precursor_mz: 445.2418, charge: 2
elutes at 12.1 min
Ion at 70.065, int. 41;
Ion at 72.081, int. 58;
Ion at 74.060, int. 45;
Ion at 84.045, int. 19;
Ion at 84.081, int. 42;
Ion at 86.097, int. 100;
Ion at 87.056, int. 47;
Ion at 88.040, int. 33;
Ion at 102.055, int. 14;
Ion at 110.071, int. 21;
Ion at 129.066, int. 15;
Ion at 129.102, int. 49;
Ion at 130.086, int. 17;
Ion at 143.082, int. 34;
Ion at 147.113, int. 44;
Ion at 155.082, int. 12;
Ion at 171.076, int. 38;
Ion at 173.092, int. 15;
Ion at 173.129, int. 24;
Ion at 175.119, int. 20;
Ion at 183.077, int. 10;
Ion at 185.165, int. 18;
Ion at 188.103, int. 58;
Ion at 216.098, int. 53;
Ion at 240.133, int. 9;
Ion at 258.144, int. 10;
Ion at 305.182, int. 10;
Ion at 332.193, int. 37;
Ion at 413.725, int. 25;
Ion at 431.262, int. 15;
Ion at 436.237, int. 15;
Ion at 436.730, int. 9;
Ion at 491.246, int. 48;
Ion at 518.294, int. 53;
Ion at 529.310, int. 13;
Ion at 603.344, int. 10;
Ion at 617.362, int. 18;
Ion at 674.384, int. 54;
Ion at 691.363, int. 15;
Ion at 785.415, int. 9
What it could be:
1. NTGVSVGQK	0.99
PTMs: none
Chemical formula: C36H64N12O14
Monoisotopic mass: 888.4665 Da
Share of listed intensity explained: 55%
Bonds covered: 6 of 8
Peak identities:
147.113: y1
332.193: y3
431.262: y4
518.294: y5
617.362: y6
674.384: y7
216.098: b2
129.102: y1-H2O
130.086: y1-NH3
258.144: y2-NH3
87.056: a1
188.103: a2
436.237: parent-H2O(2+)
436.730: parent-NH3(2+)
72.081: Imm-V
74.060: Imm-T
84.045: Imm-Q-NH3
84.081: Imm-K-NH3

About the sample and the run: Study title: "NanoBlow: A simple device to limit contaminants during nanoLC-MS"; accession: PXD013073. The sample material stems from Mus musculus. Experimental condition: material: brain tryptic digest; dose: 500 ng peptide injected. Digestion was done with trypsin. The instrument in this experiment was Q Exactive; ions were fragmented by HCD.